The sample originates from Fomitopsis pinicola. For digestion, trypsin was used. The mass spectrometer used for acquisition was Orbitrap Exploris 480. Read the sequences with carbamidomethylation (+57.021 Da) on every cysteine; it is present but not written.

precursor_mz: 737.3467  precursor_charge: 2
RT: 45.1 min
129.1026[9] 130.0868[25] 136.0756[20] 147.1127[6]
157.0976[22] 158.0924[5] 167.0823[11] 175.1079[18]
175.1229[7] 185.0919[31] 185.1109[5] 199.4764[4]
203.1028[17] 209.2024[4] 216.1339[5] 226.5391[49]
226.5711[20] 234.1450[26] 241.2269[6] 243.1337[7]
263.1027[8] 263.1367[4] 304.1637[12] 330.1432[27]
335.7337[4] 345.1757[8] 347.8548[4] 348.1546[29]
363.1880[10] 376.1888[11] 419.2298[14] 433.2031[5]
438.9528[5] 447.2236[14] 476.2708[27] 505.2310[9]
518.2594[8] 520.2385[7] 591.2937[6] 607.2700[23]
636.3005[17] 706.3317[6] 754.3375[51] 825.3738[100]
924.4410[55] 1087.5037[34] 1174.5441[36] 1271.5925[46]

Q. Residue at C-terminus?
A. R = arginine.

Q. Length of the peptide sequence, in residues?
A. 13 residues.

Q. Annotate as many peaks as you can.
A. 304.1637 -> y2 +ER, 433.2031 -> y3 +E, 520.2385 -> y4 +S, 607.2700 -> y5 +S, 754.3375 -> y6 +F, 825.3738 -> y7 +A, 924.4410 -> y8 +V, 1087.5037 -> y9 +Y, 1174.5441 -> y10 +S, 1271.5925 -> y11 +P, 636.3005 -> y11(2+), 203.1028 -> b2 +TT, 158.0924 -> y1-17, 185.0919 -> b2-18, 175.1079 -> a2, 330.1432 -> internal PSY-18, 348.1546 -> internal PSY, 447.2236 -> internal PSYV, 518.2594 -> internal PSYVA, 136.0756 -> immonium Y

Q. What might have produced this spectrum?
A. TTPSYVAFSSEER
Confidence in the match: 99%

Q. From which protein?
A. non-chaperonin molecular chaperone ATPase (FOMPIDRAFT_1021055, S8ENZ4, Fomitopsis schrenkii), residues 41 to 53.